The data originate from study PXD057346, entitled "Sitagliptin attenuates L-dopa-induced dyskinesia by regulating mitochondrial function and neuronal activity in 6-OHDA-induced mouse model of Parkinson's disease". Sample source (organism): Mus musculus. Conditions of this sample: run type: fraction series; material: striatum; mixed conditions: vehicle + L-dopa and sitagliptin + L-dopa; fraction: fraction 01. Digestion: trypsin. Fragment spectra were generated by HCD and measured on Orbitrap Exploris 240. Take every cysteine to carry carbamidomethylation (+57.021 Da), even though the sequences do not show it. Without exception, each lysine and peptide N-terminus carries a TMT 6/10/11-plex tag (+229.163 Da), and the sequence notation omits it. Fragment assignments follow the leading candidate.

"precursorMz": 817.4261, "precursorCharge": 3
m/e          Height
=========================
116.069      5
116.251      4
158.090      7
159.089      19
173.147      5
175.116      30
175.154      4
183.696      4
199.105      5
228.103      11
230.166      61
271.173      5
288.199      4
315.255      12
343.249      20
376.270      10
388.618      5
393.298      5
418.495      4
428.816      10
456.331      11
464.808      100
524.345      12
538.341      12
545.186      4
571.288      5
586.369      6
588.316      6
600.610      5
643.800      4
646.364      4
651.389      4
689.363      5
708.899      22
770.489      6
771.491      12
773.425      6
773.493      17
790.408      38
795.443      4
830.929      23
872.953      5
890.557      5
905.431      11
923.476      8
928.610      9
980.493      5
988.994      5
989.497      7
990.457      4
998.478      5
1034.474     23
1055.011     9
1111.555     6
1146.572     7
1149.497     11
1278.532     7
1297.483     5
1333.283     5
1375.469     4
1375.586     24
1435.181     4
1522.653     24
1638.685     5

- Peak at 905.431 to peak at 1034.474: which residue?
  A difference of 129.043 is observed; it matches glutamate (E), residue mass 129.043.

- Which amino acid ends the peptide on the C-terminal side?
  R, that is, arginine.

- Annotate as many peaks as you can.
  - 175.116: y1
- 288.199: y2
- 588.316: y4
- 689.363: y5
- 790.408: y6
- 905.431: y7
- 1034.474: y8
- 1149.497: y9
- 1278.532: y10
- 1375.586: y11
- 1522.653: y12
- 343.249: b1
- 456.331: b2
- 928.610: b4
- 464.808: b4++
- 538.341: b5++
- 651.389: b7++
- 708.899: b8++
- 773.425: b9++
- 830.929: b10++
- 988.994: b13++
- 158.090: y1-NH3
- 271.173: y2-NH3
- 571.288: y4-NH3
- 980.493: b13-NH3++
- 315.255: a1
- 586.369: int. LKD
- 159.089: imm W
- 230.166: whole tag
- 989.497: b13++ isotope

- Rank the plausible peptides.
  1) ILKDFPEDEDTTNWLR - almost certain, 99%

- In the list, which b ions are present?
  b1, b2, b4, b5, b7, b8, b9, b10 and b13.

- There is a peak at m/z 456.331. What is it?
  m/z 456.331 is due to b2, that is, the first 2 residues (IL), charge 1+.

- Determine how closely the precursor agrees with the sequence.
  The calculated m/z equals 817.4371; accordingly, the error equals -13.5 ppm.

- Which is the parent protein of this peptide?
  Neutrophil cytosol factor 4 (Ncf4, P97369), residues 226 to 241.